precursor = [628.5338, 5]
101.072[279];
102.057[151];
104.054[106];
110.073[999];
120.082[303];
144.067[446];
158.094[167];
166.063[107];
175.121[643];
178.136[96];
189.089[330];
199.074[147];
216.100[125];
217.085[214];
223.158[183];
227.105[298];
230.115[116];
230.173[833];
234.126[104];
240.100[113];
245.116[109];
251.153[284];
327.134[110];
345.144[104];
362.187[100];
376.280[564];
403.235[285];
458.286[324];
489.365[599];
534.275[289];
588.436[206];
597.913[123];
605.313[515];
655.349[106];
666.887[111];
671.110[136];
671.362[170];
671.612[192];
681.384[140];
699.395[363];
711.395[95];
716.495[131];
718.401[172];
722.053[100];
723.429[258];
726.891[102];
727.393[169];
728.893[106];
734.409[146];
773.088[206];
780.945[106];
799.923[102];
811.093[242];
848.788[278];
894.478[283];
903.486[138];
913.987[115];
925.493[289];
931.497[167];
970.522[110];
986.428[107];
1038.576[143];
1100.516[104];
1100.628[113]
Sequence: DTQLHLDDALRGQDDLK[TMT6plex]EQLAMVER
Match probability: 99%
Modified residues: a TMT 6/10/11-plex tag on K17
Molecular formula: C129[13C]4H221N38[15N]O46S
Precursor error: +11.1 ppm
Share of listed intensity explained: 48%
Cleavages seen: 15 of 24
Precursor neutral mass: 3137.633 Da
Residues whose order the peaks leave open: D1-T2, A9-D14, E18-Q19, V23-E24
Peak identities: 175.121 y1; 403.235 y3; 534.275 y4; 605.313 y5; 718.401 y6; 666.887 y9(2+); 723.429 y10(2+); 780.945 y11(2+); 734.409 y17(3+); 811.093 y19(3+); 848.788 y20(3+); 894.478 y21(3+); 217.085 b2; 345.144 b3; 722.053 b17(3+); 158.094 y1-17; 199.074 b2-18; 327.134 b3-18; 189.089 a2; 101.072 imm Q; 102.057 imm E; 104.054 imm M; 110.073 imm H; 230.173 whole tag

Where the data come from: Skin proteins extracted, FASP trypsin digestion, TMT 10-plex labelling, basic pH reversed-phase stage-tip fractionation into 12 fractions, LC-MS/MS on Q Exactive. Recorded for this sample: organism: Mus musculus; material: skin; treatment: vehicle (propylene glycol, ethanol, water); time: 1 week; fraction: 4. Proteolysis was carried out with trypsin. Acquired on Q Exactive with HCD.